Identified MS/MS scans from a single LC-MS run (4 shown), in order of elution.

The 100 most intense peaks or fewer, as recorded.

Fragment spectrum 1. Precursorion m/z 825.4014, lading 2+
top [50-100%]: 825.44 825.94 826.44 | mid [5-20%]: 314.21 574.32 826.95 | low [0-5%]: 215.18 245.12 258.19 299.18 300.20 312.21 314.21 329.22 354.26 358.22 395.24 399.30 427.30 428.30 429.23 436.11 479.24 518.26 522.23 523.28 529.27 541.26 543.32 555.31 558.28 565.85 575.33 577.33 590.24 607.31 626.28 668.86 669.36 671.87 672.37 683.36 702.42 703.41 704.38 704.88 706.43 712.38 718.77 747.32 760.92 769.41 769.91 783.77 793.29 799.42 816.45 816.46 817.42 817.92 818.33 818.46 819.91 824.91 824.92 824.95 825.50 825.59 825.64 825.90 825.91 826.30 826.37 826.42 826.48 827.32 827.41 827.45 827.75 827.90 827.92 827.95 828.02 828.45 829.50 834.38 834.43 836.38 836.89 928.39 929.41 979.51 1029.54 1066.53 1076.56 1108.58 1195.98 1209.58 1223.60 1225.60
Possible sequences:
#1 IEAIDEYNKPNSEK, probability 99%
Monoisotopic mass: 1648.7944 Da | Neutral mass: 1648.788 Da
Fragment annotation: 574.32 (y5) | 702.42 (y6) | 979.51 (y8) | 1108.58 (y9) | 1223.60 (y10) | 668.86 (y11²⁺) | 314.21 (b3) | 427.30 (b4) | 834.38 (b7) | 1076.56 (b9) | 258.19 (y2-H2O) | 215.18 (a2) | 399.30 (a4) | 575.33 (y5 M+1) | 703.41 (y6 M+1)

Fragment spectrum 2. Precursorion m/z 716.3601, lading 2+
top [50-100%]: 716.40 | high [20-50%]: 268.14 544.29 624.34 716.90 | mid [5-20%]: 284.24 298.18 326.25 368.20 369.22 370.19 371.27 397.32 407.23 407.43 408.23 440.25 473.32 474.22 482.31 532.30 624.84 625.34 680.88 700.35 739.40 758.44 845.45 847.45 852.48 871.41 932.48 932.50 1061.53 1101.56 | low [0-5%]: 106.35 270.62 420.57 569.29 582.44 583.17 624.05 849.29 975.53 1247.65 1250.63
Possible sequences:
#1 AIVSESSTLHEMK, probability 99%
Monoisotopic mass: 1430.7075 Da | Neutral mass: 1430.706 Da
Fragment annotation: 407.23 (y3) | 544.29 (y4) | 758.44 (y6) | 845.45 (y7) | 932.50 (y8) | 1061.53 (y9) | 1247.65 (y11) | 624.34 (y11²⁺) | 680.88 (y12²⁺) | 284.24 (b3) | 371.27 (b4) | 482.31 (b5-H2O) | 569.29 (b6-H2O)

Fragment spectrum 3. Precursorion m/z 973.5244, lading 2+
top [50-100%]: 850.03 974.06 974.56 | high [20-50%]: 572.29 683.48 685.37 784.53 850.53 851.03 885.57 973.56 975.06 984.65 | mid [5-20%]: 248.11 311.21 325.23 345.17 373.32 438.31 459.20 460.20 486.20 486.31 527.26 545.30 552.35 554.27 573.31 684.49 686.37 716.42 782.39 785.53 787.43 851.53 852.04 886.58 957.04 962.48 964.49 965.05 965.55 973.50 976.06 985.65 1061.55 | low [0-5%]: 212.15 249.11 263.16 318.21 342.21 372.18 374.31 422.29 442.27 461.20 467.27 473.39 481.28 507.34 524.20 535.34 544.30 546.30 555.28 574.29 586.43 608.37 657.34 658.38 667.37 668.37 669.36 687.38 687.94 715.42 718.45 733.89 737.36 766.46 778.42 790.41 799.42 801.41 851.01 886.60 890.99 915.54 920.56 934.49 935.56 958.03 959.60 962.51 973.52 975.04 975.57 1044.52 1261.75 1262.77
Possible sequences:
#1 SC[Carbamidomethyl]PNLLNYVTTPNVLIK, probability 99%
Monoisotopic mass: 1945.0343 Da | Neutral mass: 1945.034 Da
Fragment annotation: 373.32 (y3) | 586.43 (y5) | 683.48 (y6) | 784.53 (y7) | 885.57 (y8) | 984.65 (y9) | 1261.75 (y11) | 687.94 (y12²⁺) | 850.03 (y15²⁺) | 248.11 (b2) | 345.17 (b3) | 459.20 (b4) | 572.29 (b5) | 685.37 (b6) | 799.42 (b7) | 962.48 (b8) | 1061.55 (b9) | 766.46 (y7-H2O) | 442.27 (b4-NH3) | 554.27 (b5-H2O) | 667.37 (b6-H2O) | 782.39 (b7-NH3) | 1044.52 (b9-NH3) | 544.30 (a5) | 657.34 (a6) | 934.49 (a8) | 964.49 (precursor-H2O²⁺) | 374.31 (y3 M+1) | 573.31 (b5 M+1) | 684.49 (y6 M+1) | 686.37 (b6 M+1) | 785.53 (y7 M+1) | 886.58 (y8 M+1) | 985.65 (y9 M+1) | 1262.77 (y11 M+1)

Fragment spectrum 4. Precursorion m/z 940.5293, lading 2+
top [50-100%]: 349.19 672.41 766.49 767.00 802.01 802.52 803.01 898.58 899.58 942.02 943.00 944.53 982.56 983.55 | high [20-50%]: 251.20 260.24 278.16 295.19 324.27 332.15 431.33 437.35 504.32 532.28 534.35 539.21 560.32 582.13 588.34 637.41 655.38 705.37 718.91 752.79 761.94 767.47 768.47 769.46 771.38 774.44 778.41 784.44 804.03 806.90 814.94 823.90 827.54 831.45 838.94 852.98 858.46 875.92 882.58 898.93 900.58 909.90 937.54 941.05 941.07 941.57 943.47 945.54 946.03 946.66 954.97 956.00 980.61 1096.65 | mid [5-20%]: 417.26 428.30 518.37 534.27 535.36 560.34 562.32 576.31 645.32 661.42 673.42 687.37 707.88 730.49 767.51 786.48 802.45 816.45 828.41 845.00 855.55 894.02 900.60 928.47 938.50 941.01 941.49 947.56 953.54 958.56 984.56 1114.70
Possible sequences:
#1 NYAPILLLPTPTNDPIK, probability 99%
Monoisotopic mass: 1879.0455 Da | Neutral mass: 1879.044 Da
Fragment annotation: 260.24 (y2) | 687.37 (y6) | 784.44 (y7) | 982.56 (y9) | 661.42 (y12²⁺) | 802.01 (y15²⁺) | 278.16 (b2) | 349.19 (b3) | 672.41 (b6) | 898.58 (b8) | 1096.65 (b10) | 332.15 (b3-NH3) | 428.30 (b4-H2O) | 655.38 (b6-NH3) | 768.47 (b7-NH3) | 766.49 (y14²⁺ or y7-H2O) | 673.42 (b6 M+1)

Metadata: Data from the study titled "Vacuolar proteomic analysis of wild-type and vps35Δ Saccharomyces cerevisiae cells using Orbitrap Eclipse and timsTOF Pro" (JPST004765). Organism: Saccharomyces cerevisiae. Label-free proteomics of vacuoles isolated from wild-type and vps35Δ (retromer-deficient) Saccharomyces cerevisiae BY4741 cells harvested at stationary phase. The aim is to identify retromer cargoes that accumulate on vacuoles when retromer fails and that promote vacuolar membrane curvature linked to lipid droplet degradation. Experimental condition: strain: BY4741; material: isolated vacuoles; genotype: vps35 deletion; time: stationary phase. Proteins were cut into peptides with trypsin. Fragment m/z values are accurate only to about 0.5.